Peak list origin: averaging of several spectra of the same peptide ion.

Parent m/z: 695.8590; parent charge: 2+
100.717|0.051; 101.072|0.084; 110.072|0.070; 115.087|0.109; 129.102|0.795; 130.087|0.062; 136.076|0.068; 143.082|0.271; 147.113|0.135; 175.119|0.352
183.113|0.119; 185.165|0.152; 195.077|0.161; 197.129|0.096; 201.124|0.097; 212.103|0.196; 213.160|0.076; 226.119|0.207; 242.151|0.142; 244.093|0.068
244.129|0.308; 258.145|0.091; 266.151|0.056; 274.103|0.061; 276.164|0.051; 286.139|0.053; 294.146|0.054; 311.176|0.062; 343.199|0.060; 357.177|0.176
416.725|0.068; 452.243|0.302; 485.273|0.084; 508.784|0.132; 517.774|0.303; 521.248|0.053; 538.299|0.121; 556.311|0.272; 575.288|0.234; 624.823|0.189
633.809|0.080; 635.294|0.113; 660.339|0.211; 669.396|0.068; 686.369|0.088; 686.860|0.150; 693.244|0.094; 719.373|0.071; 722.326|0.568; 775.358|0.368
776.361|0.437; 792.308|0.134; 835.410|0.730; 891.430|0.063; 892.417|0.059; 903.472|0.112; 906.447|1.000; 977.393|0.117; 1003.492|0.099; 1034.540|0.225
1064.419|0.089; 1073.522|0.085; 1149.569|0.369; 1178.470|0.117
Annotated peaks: 175.119 y_1+, 276.164 y_2+, 521.248 y_4+, 635.294 y_5+, 722.326 y_6+, 835.410 y_7+, 906.447 y_8+, 1034.540 y_9+, 517.774 y_9++, 1149.569 y_10+, 575.288 y_10++, 624.823 y_11++, 660.339 y_12++, 143.082 b_2+, 242.151 b_3+, 357.177 b_4+, 485.273 b_5+, 556.311 b_6+, 669.396 b_7+, 538.299 b_6-H2O+, 115.087 a_2+, 686.860 prec-H2O++, 183.113 int. LS-H2O, 201.124 int. LS, 244.129 int. DK, 286.139 int. AVD, 343.199 int. VDK
Best match: AAVDKALSNNMTR
Confidence: 99%
Modified residues: none
Chemical formula: C56H99N19O20S
From protein: Probable transcriptional regulatory protein YebC (yebC, P0A8A0)
Protein's organism: Escherichia coli
Order taken from the database: N10-M11

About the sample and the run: Sample origin: Escherichia coli. Which fragmentation method? HCD.